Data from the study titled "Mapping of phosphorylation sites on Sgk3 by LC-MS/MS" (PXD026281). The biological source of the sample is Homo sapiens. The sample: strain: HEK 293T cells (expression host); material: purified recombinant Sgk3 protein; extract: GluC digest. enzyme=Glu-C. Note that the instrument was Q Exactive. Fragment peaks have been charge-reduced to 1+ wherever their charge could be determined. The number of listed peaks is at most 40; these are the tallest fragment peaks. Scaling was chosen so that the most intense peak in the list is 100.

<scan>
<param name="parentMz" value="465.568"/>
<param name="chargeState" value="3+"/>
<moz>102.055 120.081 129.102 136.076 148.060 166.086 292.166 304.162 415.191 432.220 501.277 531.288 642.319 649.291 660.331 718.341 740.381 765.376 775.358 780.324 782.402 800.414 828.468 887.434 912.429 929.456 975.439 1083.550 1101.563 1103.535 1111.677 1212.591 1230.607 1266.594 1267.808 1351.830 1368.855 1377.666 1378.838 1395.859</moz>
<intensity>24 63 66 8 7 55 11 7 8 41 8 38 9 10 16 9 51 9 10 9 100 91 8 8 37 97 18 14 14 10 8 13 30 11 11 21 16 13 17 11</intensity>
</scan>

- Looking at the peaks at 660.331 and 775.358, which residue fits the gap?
  Gap of 115.027 observed, consistent with residue mass 115.027 for aspartate (D).

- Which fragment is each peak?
  y(1) +E at 148.06, y(2) +R at 304.16, y(3) +Q at 432.22, y(4) +V at 531.29, y(5) +E at 660.33, y(6) +D at 775.36, y(8) +AE at 975.44, y(9) +K at 1103.54, y(10) +Y at 1266.59, b(2) +KY at 292.17, y(3)-NH3 at 415.19, y(5)-H2O at 642.32, b(6)-NH3 at 718.34, b(10)-NH3 at 1230.61, immonium E at 102.06, immonium Y at 136.08

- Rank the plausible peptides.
  KYKAEDEVQRE - 99%

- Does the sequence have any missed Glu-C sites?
  2 (after E5 and E7).

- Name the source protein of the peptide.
  Heat shock 70 kDa protein 1-like (HSPA1L, P34931), residues 526 to 536; it is shared, with other genes numbering 1.